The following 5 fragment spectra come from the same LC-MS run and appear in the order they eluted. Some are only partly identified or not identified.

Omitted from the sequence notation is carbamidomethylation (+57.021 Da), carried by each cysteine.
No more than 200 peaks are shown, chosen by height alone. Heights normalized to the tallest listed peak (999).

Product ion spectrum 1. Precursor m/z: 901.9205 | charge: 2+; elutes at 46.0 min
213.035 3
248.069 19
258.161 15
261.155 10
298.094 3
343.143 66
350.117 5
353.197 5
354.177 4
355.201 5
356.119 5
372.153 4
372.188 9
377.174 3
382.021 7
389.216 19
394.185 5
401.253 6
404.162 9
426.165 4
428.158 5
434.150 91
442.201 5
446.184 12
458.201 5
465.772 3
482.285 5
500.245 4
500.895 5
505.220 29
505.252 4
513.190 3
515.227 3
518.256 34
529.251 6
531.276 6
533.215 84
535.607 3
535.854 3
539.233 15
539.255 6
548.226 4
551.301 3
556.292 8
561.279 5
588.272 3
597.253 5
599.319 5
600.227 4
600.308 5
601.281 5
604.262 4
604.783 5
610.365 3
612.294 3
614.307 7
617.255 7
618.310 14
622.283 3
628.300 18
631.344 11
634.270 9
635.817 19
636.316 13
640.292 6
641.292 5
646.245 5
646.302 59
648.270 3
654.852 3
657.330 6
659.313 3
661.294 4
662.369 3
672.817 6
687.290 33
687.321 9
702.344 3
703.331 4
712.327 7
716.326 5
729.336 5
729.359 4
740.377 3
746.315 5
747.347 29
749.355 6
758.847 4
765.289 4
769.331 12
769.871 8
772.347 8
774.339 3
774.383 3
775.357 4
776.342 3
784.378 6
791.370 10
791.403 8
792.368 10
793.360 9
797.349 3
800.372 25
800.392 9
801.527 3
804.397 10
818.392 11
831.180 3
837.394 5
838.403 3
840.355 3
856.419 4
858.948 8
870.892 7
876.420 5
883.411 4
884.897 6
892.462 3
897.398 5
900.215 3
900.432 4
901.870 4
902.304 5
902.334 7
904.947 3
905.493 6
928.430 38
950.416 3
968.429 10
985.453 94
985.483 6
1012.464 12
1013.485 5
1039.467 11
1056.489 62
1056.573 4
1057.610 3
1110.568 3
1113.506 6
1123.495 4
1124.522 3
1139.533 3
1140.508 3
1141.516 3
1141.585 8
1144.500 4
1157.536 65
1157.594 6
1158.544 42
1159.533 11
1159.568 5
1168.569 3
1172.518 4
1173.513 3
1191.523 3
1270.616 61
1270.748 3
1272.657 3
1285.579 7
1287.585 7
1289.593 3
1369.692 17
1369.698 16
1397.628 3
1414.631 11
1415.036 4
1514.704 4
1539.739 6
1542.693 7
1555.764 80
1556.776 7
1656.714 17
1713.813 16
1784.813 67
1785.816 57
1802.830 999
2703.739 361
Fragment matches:
m/z 261.155: y2
m/z 389.216: y3
m/z 518.256: y4
m/z 631.344: y5
m/z 791.370: y6
m/z 928.430: y7
m/z 985.453: y8
m/z 1056.489: y9
m/z 1157.536: y10
m/z 1270.616: y11
m/z 635.817: y11^2
m/z 1369.692: y12
m/z 1555.764: y13
m/z 248.069: b2
m/z 434.150: b3
m/z 533.215: b4
m/z 646.302: b5
m/z 747.347: b6
m/z 818.392: b7
m/z 1012.464: b9
m/z 1285.579: b11
m/z 1414.631: b12
m/z 1542.693: b13
m/z 1656.714: b14
m/z 372.188: y3-17
m/z 500.245: y4-18
m/z 614.307: y5-17
m/z 774.339: y6-17
m/z 968.429: y8-17
m/z 1039.467: y9-17
m/z 1139.533: y10-18
m/z 1140.508: y10-17
m/z 769.871: y13-17^2
m/z 628.300: b5-18
m/z 729.336: b6-18
m/z 800.372: b7-18
m/z 505.220: a4
m/z 618.310: a5
m/z 1802.830: prec
m/z 372.153: int. EQN
m/z 446.184: int. CWV
m/z 636.316: y11^2 M+1
m/z 792.368: y6 M+1
m/z 1141.516: y10-17 M+1
m/z 1158.544: y10 M+1
m/z 1556.776: y13 M+1
Peptide call: SCWVLTAGHCIEQNK
Confidence: very high, 99%
Also possible: none close

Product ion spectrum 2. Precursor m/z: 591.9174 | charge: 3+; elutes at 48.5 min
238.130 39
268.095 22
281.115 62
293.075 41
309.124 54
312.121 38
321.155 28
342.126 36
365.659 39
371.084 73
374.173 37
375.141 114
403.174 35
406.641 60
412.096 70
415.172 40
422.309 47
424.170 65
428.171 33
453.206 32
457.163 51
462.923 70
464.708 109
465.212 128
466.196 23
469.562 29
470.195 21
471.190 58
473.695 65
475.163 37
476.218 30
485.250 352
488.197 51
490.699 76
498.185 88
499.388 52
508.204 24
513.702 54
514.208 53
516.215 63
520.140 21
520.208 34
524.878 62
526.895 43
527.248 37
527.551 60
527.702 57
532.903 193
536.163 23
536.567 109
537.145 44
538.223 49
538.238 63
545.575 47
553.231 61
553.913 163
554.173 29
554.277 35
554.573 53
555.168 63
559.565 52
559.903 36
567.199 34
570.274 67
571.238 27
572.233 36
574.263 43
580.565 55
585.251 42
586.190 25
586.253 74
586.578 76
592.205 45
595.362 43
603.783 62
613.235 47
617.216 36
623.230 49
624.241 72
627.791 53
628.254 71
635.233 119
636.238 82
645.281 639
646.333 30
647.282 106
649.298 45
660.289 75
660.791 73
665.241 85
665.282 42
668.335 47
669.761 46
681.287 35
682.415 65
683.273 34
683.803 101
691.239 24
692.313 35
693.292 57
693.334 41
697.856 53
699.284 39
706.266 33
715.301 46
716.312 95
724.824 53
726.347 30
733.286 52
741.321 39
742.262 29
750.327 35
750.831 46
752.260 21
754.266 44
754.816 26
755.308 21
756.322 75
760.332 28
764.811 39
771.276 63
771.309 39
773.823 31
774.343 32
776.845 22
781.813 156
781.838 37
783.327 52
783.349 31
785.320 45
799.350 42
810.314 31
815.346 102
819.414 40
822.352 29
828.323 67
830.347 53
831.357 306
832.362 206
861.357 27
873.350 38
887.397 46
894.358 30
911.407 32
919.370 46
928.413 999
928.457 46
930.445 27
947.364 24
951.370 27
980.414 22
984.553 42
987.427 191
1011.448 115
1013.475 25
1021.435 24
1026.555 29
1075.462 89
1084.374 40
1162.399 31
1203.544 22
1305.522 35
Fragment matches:
m/z 485.250: y3
m/z 645.281: y4
m/z 831.357: y5
m/z 928.413: y6
m/z 464.708: y6^2
m/z 1075.462: y7
m/z 538.223: y7^2
m/z 1203.544: y8
m/z 781.813: y11^2
m/z 830.347: y12^2
m/z 699.284: b6
m/z 321.155: y2-17
m/z 628.254: y4-17
m/z 1011.448: y7-64
m/z 715.301: y10-18^2
m/z 309.124: b3-18
m/z 554.173: b5-17
m/z 681.287: b6-18
m/z 828.323: b7-18
m/z 342.126: int. PDE
m/z 488.197: int. DEDK
m/z 520.208: int. EDKM[Oxidation]
m/z 585.251: int. PDEDK
m/z 465.212: y6^2 M+1
m/z 832.362: y5 M+1
Peptide call: NPDEDKM[Oxidation]PWCFYR
Confidence: very high, 99%
Also possible: none close

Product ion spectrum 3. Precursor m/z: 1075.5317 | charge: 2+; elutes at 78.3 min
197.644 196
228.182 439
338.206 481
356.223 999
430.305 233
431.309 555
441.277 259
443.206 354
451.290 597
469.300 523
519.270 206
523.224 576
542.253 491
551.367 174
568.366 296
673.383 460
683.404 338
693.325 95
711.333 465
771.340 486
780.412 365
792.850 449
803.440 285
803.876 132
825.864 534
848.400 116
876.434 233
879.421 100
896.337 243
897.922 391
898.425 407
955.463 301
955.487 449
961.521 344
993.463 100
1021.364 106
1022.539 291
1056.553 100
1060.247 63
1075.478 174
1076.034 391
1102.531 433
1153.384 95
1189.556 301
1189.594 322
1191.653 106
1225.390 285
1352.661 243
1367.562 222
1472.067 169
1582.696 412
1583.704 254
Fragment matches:
m/z 430.305: y4
m/z 673.383: y7
m/z 1102.531: y11
m/z 1189.556: y12
m/z 1582.696: y15
m/z 897.922: y17^2
m/z 356.223: b3
m/z 469.300: b4
m/z 568.366: b5
m/z 683.404: b6
m/z 338.206: b3-18
m/z 451.290: b4-18
m/z 780.412: b7-18
m/z 898.425: y17^2 M+1
m/z 1583.704: y15 M+1
Peptide call: EIILVDDYSDNAEDGALLGK
Confidence: high, 90%
Also possible: none close

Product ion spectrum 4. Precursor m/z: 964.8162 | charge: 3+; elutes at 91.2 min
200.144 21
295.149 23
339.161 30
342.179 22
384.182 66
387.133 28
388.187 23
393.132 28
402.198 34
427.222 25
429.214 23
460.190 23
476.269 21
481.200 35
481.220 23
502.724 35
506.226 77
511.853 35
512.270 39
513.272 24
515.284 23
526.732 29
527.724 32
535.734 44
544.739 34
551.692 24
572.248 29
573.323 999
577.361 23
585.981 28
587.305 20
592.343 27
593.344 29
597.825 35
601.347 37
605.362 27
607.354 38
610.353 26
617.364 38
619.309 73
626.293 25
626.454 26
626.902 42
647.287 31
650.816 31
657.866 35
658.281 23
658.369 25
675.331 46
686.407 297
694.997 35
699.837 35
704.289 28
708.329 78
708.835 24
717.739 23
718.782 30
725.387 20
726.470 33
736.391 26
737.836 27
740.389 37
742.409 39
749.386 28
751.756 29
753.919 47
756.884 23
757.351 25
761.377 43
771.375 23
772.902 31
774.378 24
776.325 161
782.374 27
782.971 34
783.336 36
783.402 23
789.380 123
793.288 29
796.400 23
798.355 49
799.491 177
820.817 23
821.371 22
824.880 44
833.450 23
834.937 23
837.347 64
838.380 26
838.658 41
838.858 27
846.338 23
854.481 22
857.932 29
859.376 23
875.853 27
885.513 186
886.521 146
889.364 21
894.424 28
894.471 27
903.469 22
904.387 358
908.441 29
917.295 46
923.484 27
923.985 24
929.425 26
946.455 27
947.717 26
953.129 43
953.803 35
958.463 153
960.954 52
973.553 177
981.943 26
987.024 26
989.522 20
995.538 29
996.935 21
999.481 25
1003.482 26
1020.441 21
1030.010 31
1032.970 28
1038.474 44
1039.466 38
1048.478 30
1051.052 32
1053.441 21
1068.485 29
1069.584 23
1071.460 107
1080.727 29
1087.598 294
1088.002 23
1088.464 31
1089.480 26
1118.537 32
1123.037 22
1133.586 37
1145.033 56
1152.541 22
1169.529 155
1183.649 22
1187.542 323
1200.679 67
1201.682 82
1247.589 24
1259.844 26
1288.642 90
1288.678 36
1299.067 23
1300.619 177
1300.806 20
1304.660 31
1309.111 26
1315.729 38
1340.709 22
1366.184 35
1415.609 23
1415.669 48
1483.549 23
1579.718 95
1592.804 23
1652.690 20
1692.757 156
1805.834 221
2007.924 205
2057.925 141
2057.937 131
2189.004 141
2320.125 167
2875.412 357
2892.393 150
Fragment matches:
m/z 476.269: y4
m/z 573.323: y5
m/z 686.407: y6
m/z 799.491: y7
m/z 973.553: y9
m/z 1087.598: y10
m/z 1200.679: y11
m/z 657.866: y12^2
m/z 1592.804: y14
m/z 647.287: b5
m/z 776.325: b6
m/z 904.387: b7
m/z 1088.464: b9
m/z 1187.542: b10
m/z 1300.619: b11
m/z 1692.757: b14
m/z 1805.834: b15
m/z 2320.125: b20
m/z 1069.584: y10-18
m/z 1183.649: y11-17
m/z 894.471: y16-17^2
m/z 1169.529: b10-18
m/z 2189.004: b19-18
m/z 342.179: int. NLN
m/z 387.133: int. PEC
m/z 402.198: int. LNSS
m/z 506.226: int. LDYN
m/z 512.270: int. PSVLD
m/z 675.331: int. PSVLDY
m/z 513.272: int. PSVLD M+1
m/z 658.369: y12^2 M+1
m/z 1201.682: y11 M+1
Peptide call: IPECFEQPSVLDYNLNSSLLPSEIK
Confidence: very high, 98%
Also possible: none close

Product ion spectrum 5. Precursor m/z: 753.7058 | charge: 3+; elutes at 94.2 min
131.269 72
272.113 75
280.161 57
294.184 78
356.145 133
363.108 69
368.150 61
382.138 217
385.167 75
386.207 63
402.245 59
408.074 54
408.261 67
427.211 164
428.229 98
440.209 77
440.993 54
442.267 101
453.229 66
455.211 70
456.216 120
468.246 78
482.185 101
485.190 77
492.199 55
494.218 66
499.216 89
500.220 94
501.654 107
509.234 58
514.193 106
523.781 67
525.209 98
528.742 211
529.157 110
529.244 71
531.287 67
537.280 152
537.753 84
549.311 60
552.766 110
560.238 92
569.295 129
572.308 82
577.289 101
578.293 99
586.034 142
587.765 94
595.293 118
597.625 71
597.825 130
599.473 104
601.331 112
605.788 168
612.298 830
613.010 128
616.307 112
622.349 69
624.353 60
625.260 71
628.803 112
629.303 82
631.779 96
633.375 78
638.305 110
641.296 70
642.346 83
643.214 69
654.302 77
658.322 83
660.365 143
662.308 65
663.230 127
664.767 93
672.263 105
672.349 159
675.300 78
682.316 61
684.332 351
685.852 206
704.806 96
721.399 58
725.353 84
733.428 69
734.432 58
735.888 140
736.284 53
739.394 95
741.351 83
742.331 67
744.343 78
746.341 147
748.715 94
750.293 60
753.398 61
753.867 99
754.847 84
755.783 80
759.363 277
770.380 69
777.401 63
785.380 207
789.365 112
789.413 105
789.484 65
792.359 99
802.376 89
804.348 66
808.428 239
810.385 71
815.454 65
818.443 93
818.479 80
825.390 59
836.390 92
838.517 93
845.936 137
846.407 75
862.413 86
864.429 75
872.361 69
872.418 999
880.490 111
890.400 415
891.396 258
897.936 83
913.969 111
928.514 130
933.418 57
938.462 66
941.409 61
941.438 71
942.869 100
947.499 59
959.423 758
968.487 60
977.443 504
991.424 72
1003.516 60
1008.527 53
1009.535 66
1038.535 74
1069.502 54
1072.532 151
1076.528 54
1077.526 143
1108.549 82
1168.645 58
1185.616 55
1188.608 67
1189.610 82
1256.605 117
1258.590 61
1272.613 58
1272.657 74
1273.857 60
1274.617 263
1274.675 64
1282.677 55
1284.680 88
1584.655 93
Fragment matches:
m/z 684.332: y6
m/z 785.380: y7
m/z 872.418: y8
m/z 1072.532: y10
m/z 1185.616: y11
m/z 1282.677: y12
m/z 385.167: b4
m/z 499.216: b5
m/z 612.298: b6
m/z 759.363: b7
m/z 890.400: b8
m/z 977.443: b9
m/z 1274.617: b12
m/z 595.293: y5-18
m/z 968.487: y9-17
m/z 1008.527: y10-64
m/z 482.185: b5-17
m/z 741.351: b7-18
m/z 742.331: b7-17
m/z 959.423: b9-18
m/z 1256.605: b12-18
m/z 862.413: a8
m/z 891.396: b8 M+1
m/z 1009.535: y10-64 M+1
Peptide call: PSEANIFMSPISISTAFAM[Oxidation]TK
Confidence: low, 60%
Also possible: TPDANIFMSPISISTAFAM[Oxidation]TK (very low, 30%)

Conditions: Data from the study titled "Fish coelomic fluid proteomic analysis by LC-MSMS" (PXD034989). Peptides were generated by digestion with trypsin. Which instrument? timsTOF Pro.